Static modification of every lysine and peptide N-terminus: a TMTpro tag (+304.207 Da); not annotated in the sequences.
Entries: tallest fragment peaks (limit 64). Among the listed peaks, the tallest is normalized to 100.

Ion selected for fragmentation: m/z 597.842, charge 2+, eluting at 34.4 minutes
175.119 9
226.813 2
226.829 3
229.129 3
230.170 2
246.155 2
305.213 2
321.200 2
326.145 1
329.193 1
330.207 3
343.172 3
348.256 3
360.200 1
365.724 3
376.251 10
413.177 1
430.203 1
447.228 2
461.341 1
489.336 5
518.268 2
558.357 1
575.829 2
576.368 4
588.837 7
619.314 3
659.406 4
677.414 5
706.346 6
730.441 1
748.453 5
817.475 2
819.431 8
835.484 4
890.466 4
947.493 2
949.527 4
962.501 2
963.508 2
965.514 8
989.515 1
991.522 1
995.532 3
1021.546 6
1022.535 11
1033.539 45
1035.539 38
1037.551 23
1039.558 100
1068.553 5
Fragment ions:
mz,ion
376.251,b1
175.119,y1
819.431,y8
588.837,parent-H2O^2
706.346,y7
677.414,b4
748.453,b5
489.336,b2
576.368,b3
949.527,b7
835.484,b6
659.406,b4-H2O
343.172,y3-NH3
348.256,a1
619.314,y6
229.129,y2-NH3
817.475,b6-H2O
246.155,y2
518.268,y5
305.213,tag ion
447.228,y4
430.203,y4-NH3
360.200,y3
730.441,b5-H2O
461.341,a2
558.357,b3-H2O
Proposed sequence: ALSTASNAR
Confidence: 99%
Chemical formula: C43[13C]7H88N14[15N]2O17 | Calculated monoisotopic mass: 1193.6689 Da | Bond coverage: 8 of 8 | Measured neutral mass: 1193.669 Da | Order taken from the database: none

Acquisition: Proteolysis: trypsin. The peptides were measured on Orbitrap Fusion Lumos.